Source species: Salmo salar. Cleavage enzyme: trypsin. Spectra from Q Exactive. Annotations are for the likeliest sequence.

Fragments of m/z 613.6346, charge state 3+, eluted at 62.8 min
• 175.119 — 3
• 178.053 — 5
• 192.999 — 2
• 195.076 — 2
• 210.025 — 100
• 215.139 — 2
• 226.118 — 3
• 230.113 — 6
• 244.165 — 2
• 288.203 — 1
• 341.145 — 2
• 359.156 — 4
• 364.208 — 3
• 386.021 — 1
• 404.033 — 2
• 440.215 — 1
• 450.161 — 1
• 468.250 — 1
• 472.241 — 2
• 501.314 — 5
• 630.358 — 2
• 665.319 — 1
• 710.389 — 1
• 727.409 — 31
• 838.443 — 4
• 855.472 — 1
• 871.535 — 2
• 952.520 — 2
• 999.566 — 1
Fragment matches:
175.119 → y1
230.113 → b2
288.203 → y2
341.145 → b3-H2O
359.156 → b3
364.208 → y6²⁺
440.215 → internal PENV
468.250 → y8-NH3²⁺
472.241 → b4
501.314 → y4
630.358 → y5
710.389 → y6-NH3
727.409 → y6
838.443 → y7-NH3
855.472 → y7
952.520 → y8
Rank 1: TQELEDNGPQPENVLR
Probability correct: 75%
Other possibilities: anything else - 25%
Observed mass: 1837.882 Da